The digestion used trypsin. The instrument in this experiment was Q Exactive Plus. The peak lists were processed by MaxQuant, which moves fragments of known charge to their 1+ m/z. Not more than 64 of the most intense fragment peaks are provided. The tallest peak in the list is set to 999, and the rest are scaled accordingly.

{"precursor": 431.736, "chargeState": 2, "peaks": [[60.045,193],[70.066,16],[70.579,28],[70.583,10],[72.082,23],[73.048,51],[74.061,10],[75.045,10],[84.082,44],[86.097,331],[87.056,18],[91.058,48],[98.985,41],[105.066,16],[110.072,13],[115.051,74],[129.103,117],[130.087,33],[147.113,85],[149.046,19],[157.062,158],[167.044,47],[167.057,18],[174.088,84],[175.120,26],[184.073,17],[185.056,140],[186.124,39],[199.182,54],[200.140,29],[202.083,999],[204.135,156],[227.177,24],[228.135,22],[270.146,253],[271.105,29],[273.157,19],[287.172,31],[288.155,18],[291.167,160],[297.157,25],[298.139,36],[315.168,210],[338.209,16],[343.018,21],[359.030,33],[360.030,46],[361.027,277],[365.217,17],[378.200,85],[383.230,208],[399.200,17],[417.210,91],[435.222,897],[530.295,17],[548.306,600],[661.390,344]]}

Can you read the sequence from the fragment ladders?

Precursor m/z 431.736, charge 2+, neutral mass 861.457 Da.

y ladder from the C-terminus, baseline water + proton = 19.018:
y1 147.113: +128.095 = K
y2 204.135: +57.022 = G
y3 291.167: +87.032 = S
y4 378.200: +87.033 = S
y5 435.222: +57.022 = G
y6 548.306: +113.084 = L/I
y7 661.390: +113.084 = L/I
From the last y ion to the whole peptide (MH+): 201.07 = tentatively N + S, order unknown

Beginning at a proton (1.007), read the b ions from the N-terminus:
b2 202.083: +201.076 = tentatively N + S, order unknown
b3 315.168: +113.085 = L/I

The steps fix [gap 201.076]LLGSSGK, where a mass stands for residues that they leave open. Read L as L or I.

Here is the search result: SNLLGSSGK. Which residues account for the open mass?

SN accounts for the 201.076 gap (calc. 201.075).
Calculated mass 861.456 Da; observed 861.457 Da.

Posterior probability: 99%
Peak identities: 60.045 (a1); 84.082 (Imm-K-17); 86.097 (Imm-L/I); 87.056 (Imm-N); 129.103 (y1-18); 130.087 (y1-17); 147.113 (y1); 174.088 (a2); 184.073 (b2-18); 185.056 (b2-17); 186.124 (y2-18); 199.182 (LL-28 internal); 200.140 (NL-28 internal); 202.083 (b2); 204.135 (y2); 227.177 (LL internal); 228.135 (NL internal); 273.157 (y3-18); 287.172 (a3); 291.167 (y3); 297.157 (b3-18); 298.139 (b3-17); 315.168 (b3); 378.200 (y4); 417.210 (y5-18); 435.222 (y5); 530.295 (y6-18); 548.306 (y6); 661.390 (y7)